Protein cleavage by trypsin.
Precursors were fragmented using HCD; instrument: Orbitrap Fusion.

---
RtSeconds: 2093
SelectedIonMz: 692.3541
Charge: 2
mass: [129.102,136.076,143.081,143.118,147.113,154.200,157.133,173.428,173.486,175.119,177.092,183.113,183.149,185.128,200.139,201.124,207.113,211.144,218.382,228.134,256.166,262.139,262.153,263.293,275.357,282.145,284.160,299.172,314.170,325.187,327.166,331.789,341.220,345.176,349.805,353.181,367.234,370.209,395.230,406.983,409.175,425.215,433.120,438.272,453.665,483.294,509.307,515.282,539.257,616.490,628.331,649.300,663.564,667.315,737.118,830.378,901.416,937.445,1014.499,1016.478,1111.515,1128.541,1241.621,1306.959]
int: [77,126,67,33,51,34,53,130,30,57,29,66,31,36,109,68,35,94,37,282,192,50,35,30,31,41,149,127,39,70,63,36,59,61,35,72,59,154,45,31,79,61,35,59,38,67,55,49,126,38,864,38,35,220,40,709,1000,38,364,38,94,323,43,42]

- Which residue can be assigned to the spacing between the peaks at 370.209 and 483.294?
  Observed 113.085, residue mass 113.084, matched to leucine or isoleucine (L/I).

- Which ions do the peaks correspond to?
  y1 (175.119), y2 (262.153), y3 (425.215), y4 (539.257), y5 (667.315), y6 (830.378), y7 (901.416), y8 (1014.499), y9 (1128.541), y10 (1241.621), b2 (143.081), b3 (256.166), b4 (370.209), b5 (483.294), y5-H2O (649.300), y9-NH3 (1111.515), b4-NH3 (353.181), int. AL-CO (157.133), int. AL (185.128), int. LN-CO (200.139), int. LN (228.134), int. ALN (299.172), int. LNL (341.220), Imm-Y (136.076)

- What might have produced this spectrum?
  AALNLAYQNYSR (99%)

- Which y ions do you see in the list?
  y1, y2, y3, y4, y5, y6, y7, y8, y9 and y10.

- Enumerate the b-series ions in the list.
  b2, b3, b4 and b5.

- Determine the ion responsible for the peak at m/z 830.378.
  m/z 830.378 is y6: the last 6 residues (YQNYSR), charge 1+.